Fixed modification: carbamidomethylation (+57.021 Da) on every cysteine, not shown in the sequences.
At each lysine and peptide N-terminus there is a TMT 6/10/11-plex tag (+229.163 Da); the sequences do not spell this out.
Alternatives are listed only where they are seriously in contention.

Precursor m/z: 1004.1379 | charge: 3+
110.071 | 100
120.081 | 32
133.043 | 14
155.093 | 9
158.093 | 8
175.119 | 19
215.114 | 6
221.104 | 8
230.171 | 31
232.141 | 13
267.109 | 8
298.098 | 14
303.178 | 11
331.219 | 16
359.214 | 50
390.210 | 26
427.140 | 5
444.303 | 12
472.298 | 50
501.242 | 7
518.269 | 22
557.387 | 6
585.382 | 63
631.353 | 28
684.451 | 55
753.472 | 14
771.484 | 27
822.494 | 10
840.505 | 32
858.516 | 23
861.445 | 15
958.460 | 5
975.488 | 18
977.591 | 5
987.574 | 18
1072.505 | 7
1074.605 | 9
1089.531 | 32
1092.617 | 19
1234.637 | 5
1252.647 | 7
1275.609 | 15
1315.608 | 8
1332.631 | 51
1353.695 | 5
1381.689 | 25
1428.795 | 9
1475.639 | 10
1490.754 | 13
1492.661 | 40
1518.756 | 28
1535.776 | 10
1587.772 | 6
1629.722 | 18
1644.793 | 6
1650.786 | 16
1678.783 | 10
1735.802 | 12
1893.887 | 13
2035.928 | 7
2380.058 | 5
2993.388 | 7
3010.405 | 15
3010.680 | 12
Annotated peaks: 175.119 y1, 232.141 y2, 303.178 y3, 390.210 y4, 518.269 y5, 631.353 y6, 861.445 y8, 975.488 y9, 1089.531 y10, 1275.609 y11, 1332.631 y12, 1492.661 y13, 1629.722 y14, 359.214 b1, 472.298 b2, 585.382 b3, 684.451 b4, 771.484 b5, 858.516 b6, 1092.617 b8, 1252.647 b9, 1381.689 b10, 1518.756 b11, 1678.783 b12, 1735.802 b13, 2035.928 b15, 2380.058 b18, 158.093 y1-NH3, 215.114 y2-NH3, 501.242 y5-NH3, 958.460 y9-NH3, 1072.505 y10-NH3, 1315.608 y12-NH3, 1475.639 y13-NH3, 753.472 b5-H2O, 840.505 b6-H2O, 987.574 b7-H2O, 1074.605 b8-H2O, 1234.637 b9-H2O, 331.219 a1, 444.303 a2, 557.387 a3, 1353.695 a10, 1490.754 a11, 1650.786 a12, 3010.405 p, 267.109 internal EH, 298.098 internal HC, 427.140 internal CEH, 110.071 immonium H, 120.081 immonium F, 133.043 immonium C(cam), 230.171 whole tag
Top hit: EIIVSSFSCEHCGWNNTEIQSAGR (very high, 99%)
Formula: C124[13C]4H197N36[15N]O43S2 | Calculated monoisotopic mass: 3009.3912 Da | Mass error: +0.2 ppm | Bond coverage: 21 of 23 | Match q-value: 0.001 | Source protein: Zinc finger protein ZPR1 (ZPR1, O75312) | Position in protein: 72-95 | Species: Homo sapiens | Precursor neutral mass: 3009.392 Da | Order not shown by the fragments: F7-S8, T17-E18

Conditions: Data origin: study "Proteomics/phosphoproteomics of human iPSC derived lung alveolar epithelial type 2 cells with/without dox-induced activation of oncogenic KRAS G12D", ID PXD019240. organism=Homo sapiens. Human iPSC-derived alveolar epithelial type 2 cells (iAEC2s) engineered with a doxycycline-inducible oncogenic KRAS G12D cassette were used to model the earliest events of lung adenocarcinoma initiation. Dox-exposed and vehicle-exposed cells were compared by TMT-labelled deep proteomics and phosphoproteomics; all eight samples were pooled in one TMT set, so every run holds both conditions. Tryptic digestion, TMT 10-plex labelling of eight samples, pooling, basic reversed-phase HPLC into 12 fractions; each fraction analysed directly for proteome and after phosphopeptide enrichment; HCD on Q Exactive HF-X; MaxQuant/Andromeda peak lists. Experimental condition: strain: iPSC line with NKX2-1 GFP and SFTPC tdTomato reporters; material: iPSC-derived alveolar epithelial type 2 cells; genotype: doxycycline-inducible KRAS G12D in AAVS1; extract: whole proteome; tmt mix: doxycycline vs vehicle. Peptides were produced with trypsin as the protease. The instrument in this experiment was Q Exactive HF-X. Where isotope peaks gave a fragment's charge, it was converted to its singly charged m/z.